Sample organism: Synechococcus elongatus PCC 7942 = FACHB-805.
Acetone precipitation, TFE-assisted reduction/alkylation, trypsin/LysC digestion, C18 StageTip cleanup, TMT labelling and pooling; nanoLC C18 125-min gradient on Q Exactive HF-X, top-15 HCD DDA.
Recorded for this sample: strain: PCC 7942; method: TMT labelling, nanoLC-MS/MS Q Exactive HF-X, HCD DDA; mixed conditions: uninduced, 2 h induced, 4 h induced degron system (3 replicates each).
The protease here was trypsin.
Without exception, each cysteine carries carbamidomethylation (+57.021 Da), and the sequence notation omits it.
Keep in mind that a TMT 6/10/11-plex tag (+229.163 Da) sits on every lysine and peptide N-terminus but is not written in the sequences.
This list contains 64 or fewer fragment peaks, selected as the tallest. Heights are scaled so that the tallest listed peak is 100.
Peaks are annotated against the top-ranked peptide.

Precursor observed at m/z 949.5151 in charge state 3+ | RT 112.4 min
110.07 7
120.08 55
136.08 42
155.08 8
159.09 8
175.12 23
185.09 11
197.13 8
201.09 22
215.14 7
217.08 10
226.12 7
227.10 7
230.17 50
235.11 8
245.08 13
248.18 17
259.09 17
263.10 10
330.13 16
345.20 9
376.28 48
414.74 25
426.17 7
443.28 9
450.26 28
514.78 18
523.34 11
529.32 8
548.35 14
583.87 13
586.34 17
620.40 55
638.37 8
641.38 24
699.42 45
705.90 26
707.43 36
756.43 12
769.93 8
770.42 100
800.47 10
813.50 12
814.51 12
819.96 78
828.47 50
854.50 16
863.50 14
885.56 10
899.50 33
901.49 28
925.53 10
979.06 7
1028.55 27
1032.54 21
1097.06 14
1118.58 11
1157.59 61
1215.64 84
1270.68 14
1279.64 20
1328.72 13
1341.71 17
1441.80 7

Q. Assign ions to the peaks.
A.
ion	m/z
immonium F	120.08
y(1)	175.12
intact tag	230.17
internal EAE	330.13
b(3)	529.32
b(4)	586.34
b(5)	699.42
a(6)	800.47
b(6)	828.47
y(7)	863.50
b(7)	899.50
b(8)	1028.55
y(10)-CH4SO	1118.58
b(9)	1157.59
y(11)-CH4SO	1215.64
b(10)	1270.68
y(11)	1279.64
y(12)-CH4SO	1328.72
b(11)	1341.71
y(13)-CH4SO	1441.80

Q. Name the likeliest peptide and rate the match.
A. GLEGIEAEELAILPGM[Oxidation]DEIFSLVR
How sure: 90%